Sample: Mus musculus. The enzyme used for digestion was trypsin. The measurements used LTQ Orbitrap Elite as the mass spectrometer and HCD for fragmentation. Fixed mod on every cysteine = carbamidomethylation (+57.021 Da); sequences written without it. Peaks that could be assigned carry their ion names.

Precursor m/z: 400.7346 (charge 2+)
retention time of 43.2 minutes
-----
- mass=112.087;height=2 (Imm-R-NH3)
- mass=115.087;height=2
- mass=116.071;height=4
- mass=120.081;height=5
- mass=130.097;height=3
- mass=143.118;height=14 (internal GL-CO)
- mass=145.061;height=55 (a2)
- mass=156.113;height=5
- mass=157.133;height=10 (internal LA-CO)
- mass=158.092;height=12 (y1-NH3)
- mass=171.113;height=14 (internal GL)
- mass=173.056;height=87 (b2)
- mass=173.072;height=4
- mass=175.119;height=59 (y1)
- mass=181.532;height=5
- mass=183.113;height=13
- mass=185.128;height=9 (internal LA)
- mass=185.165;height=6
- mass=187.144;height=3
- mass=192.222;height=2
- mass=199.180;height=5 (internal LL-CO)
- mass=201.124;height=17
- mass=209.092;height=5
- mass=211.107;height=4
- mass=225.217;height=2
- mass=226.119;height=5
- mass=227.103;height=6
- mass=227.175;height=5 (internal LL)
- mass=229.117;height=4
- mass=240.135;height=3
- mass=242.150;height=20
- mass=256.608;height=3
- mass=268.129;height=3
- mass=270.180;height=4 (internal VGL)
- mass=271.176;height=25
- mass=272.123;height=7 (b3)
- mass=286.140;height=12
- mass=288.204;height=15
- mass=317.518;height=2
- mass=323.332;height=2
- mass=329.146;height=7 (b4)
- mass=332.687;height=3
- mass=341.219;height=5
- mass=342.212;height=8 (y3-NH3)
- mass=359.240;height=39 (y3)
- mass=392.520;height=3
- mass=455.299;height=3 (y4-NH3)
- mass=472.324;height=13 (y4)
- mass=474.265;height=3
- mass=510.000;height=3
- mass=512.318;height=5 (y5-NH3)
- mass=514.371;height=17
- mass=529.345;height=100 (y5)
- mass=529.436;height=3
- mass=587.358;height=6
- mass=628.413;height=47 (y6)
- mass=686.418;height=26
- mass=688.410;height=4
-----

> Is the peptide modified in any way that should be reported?
No reportable modification.

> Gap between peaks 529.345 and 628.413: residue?
The spacing of 99.068 matches valine (V), whose residue mass is 99.068.

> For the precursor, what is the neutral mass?
799.455 Da; that is (m/z − 1.00728) times 2.

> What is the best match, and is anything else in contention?
- GDVGLLAR | good
- GDVGLALR | speculative
The order of two neighbouring residues is in doubt.

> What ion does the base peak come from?
Ion: y5. m/z: 529.345. Corresponds to the last 5 residues (GLLAR), charge 1+.